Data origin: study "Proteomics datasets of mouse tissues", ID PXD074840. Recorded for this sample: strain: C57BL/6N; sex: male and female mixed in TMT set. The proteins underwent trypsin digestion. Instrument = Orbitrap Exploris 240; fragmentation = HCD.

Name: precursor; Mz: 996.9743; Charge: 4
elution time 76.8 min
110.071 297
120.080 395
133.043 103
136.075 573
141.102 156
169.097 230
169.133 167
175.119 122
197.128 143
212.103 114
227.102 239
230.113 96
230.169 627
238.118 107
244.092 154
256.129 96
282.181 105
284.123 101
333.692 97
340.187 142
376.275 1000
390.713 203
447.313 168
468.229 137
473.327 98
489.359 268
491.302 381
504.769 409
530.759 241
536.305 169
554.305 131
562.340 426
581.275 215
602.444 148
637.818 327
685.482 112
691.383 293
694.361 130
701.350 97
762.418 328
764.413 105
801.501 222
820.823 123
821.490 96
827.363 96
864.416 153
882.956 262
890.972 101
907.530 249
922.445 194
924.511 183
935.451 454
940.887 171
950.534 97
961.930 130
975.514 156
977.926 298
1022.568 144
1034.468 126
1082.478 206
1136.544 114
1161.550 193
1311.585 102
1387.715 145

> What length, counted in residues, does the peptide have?
The peptide has 30 residues.

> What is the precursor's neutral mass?
From (m/z − 1.00728) × 4 we get 3983.868 Da.

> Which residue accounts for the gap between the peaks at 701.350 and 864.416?
Difference 163.066, in line with tyrosine (Y) (residue mass 163.063).

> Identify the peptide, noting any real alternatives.
RHPYFYAPELLYYAEQYNEILTQC(+57.02)C(+57.02)AEADK(+229.16)
Certainty: near certain

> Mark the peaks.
{"110.07": "Imm-H", "120.08": "Imm-F", "133.04": "Imm-C(cam)", "136.08": "Imm-Y", "141.10": "int. AP-CO", "169.10": "int. AP", "212.10": "int. TQ-H2O", "227.10": "int. PE", "230.11": "int. TQ", "230.17": "tag ion", "244.09": "int. NE", "340.19": "int. PEL", "376.28": "y1", "468.23": "b7++", "491.30": "y2", "562.34": "y3", "581.28": "b9++", "637.82": "b10++", "691.38": "y4", "694.36": "b11++", "701.35": "b5", "762.42": "y5", "864.42": "b6", "922.45": "y6", "935.45": "b7", "1082.48": "y7", "1161.55": "b9", "1311.59": "y9", "1387.72": "b11"}

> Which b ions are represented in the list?
b5, b6, b7, b9, b10 and b11.

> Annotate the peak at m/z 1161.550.
Peak m/z 1161.550 -> b9: the first 9 residues (RHPYFYAPE), charge 1+.